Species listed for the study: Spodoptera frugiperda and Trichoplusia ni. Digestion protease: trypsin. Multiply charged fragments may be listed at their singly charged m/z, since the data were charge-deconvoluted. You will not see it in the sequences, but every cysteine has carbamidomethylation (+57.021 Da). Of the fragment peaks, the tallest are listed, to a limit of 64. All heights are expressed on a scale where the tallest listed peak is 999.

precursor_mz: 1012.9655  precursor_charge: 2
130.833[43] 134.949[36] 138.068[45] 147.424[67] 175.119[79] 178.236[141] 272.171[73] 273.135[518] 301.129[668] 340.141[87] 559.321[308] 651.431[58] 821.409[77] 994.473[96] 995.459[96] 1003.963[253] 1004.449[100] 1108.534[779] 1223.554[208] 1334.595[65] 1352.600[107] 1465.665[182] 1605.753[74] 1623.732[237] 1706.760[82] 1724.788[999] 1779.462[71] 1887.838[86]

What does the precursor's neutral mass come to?
The expression (m/z − 1.00728) × 2 evaluates to 2023.916 Da.

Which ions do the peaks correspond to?
* 175.119 = y1
* 272.171 = y2
* 559.321 = y5
* 821.409 = y7
* 1108.534 = y10
* 1223.554 = y11
* 1352.600 = y12
* 1465.665 = y13
* 1623.732 = y15
* 1724.788 = y16
* 1887.838 = y17
* 301.129 = b2
* 1334.595 = y12-H2O
* 1605.753 = y15-H2O
* 1706.760 = y16-H2O
* 273.135 = a2
* 1003.963 = prec-H2O^2
* 1004.449 = prec-NH3^2

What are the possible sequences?
HYTGTLEDGTEFDSSIPR
How sure: 99%
Could also be: n/a

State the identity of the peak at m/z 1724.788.
The ion y16 accounts for m/z 1724.788: the last 16 residues (TGTLEDGTEFDSSIPR), charge 1+.

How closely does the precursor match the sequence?
Calc. m/z 1012.9634, error +2.0 ppm.

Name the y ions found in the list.
y1, y2, y5, y7, y10, y11, y12, y13, y15, y16 and y17.

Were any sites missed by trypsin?
Zero.